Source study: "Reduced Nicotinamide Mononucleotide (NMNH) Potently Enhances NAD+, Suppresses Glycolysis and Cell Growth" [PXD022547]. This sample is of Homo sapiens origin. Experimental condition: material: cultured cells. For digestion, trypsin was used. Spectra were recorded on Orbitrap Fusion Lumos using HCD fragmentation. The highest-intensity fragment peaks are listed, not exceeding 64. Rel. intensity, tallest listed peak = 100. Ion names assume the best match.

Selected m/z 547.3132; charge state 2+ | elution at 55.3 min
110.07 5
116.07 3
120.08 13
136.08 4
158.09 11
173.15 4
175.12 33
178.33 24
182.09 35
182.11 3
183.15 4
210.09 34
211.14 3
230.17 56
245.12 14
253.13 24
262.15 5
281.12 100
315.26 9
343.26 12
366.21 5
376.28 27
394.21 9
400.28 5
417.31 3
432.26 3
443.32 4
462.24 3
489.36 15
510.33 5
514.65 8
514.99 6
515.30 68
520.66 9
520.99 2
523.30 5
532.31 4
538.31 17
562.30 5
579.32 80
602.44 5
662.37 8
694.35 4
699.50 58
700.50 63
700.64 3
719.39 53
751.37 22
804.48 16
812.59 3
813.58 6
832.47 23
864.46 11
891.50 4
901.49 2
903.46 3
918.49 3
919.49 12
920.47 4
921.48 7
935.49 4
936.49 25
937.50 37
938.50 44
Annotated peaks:
* 175.12 = y1
* 262.15 = y2
* 432.26 = y4
* 579.32 = y5
* 694.35 = y6
* 751.37 = y7
* 343.26 = b1
* 400.28 = b2
* 515.30 = b3
* 662.37 = b4
* 719.39 = b5
* 832.47 = b6
* 158.09 = y1-NH3
* 245.12 = y2-NH3
* 562.30 = y5-NH3
* 315.26 = a1
* 804.48 = a6
* 538.31 = prec-H2O^2
* 120.08 = F immonium
* 230.17 = cleaved tag
Best candidate: [+229.1629]-LGDFGLSR
Certainty: very high, 99%
Close rivals: n/a
Mods: a TMT 6/10/11-plex tag on the N-terminus | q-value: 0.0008 | Residues the ladder does not order: none